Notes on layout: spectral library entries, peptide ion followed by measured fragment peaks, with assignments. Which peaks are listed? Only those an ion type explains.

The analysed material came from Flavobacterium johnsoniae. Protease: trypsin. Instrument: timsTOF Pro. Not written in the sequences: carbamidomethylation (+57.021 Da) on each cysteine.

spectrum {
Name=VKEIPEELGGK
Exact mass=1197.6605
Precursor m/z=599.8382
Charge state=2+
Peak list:
228.169	3 = b2
261.156	1 = y3
339.203	2 = b3-H2O
356.146	3 = internal-PEE
357.213	15 = b3
371.231	5 = internal-KEI
374.241	7 = y4
442.302	6 = a4
469.229	2 = internal-EIPE
470.296	13 = b4
485.268	1 = y5-H2O
503.282	4 = y5
526.252	2 = internal-PEELG
632.325	3 = y6
696.390	1 = b6
711.364	4 = y7-H2O
729.377	89 = y7
825.441	2 = b7
842.464	22 = y8
938.519	1 = b8
953.494	6 = y9-H2O
971.503	42 = y9
995.541	1 = b9
1099.598	42 = y10
1198.668	100 = p
}
Confidence: 99%

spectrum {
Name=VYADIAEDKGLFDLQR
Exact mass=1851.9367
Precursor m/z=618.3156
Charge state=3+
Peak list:
416.264	3 = y3
449.202	3 = b4
610.822	4 = y10 2+
612.310	2 = p-H2O 3+
678.366	5 = y5
760.393	2 = y13 2+
762.380	5 = b7
848.465	5 = y7
976.554	4 = y8
1091.576	5 = y9
1291.675	16 = y11
1404.750	5 = y12
1590.814	100 = y14
1753.861	25 = y15
}
Confidence: 99%

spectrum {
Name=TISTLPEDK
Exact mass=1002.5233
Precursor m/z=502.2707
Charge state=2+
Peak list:
262.138	4 = y2
284.160	3 = b3-H2O
470.221	13 = y4-H2O
488.235	54 = y4
493.764	3 = p-NH3 2+
601.315	4 = y5
702.371	26 = y6
789.399	100 = y7
}
Confidence: 99%